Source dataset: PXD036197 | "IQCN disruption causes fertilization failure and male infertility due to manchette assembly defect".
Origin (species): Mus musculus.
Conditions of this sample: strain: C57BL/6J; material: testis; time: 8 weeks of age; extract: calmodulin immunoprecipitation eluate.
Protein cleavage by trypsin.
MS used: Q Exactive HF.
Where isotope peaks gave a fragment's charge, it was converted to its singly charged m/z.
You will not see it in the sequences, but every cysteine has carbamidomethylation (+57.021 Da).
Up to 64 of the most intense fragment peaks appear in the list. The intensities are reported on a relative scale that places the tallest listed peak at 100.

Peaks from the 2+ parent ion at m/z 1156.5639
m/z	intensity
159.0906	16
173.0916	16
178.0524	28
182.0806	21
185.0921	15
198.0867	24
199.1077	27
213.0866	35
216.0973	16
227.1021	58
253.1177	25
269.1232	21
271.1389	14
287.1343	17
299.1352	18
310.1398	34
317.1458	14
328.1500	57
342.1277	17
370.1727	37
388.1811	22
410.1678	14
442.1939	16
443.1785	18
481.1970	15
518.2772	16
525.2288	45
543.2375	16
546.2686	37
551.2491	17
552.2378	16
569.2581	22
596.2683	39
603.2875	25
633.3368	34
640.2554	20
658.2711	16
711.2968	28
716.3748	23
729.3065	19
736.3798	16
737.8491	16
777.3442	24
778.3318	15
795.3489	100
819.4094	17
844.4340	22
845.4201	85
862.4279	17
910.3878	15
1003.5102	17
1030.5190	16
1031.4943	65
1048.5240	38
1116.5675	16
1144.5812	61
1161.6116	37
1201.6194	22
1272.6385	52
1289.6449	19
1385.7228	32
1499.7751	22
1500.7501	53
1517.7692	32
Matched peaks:
182.08 → y1
253.12 → y2
569.26 → y6
795.35 → y8
910.39 → y9
862.43 → b8
1048.52 → b9
1161.61 → b10
1289.64 → b12
1517.77 → b14
1030.52 → b20^2
551.25 → y6-H2O
777.34 → y8-H2O
213.09 → b2-NH3
310.14 → b3-NH3
546.27 → b5-NH3
603.29 → b6-NH3
716.37 → b7-NH3
844.43 → b8-H2O
845.42 → b8-NH3
1031.49 → b9-NH3
1144.58 → b10-NH3
1201.62 → b11-NH3
1272.64 → b12-NH3
1385.72 → b13-NH3
1499.78 → b14-H2O
1500.75 → b14-NH3
173.09 → internal-TA
198.09 → internal-TGG-H2O
199.11 → internal-TP
216.10 → internal-TGG
227.10 → internal-PE
287.13 → internal-GGTA
317.15 → internal-TGGT
328.15 → internal-PET
342.13 → internal-DPE
442.19 → internal-PETGG
443.18 → internal-DPET
543.24 → internal-PETGGT
633.34 → internal-PVHGLE
159.09 → imm(W)
Peptide call: QTPVHGLEWIGAIDPETGGTAY, probability 90%
Elemental formula: C104H154N26O34; Monoisotopic mass: 2311.1121 Da; Mass error: +0.5 ppm; Matched intensity: 73%; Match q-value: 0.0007; Measured neutral mass: 2311.113 Da; Order not shown by the fragments: Q1-E8, G11-A12, P15-E16, T17-T20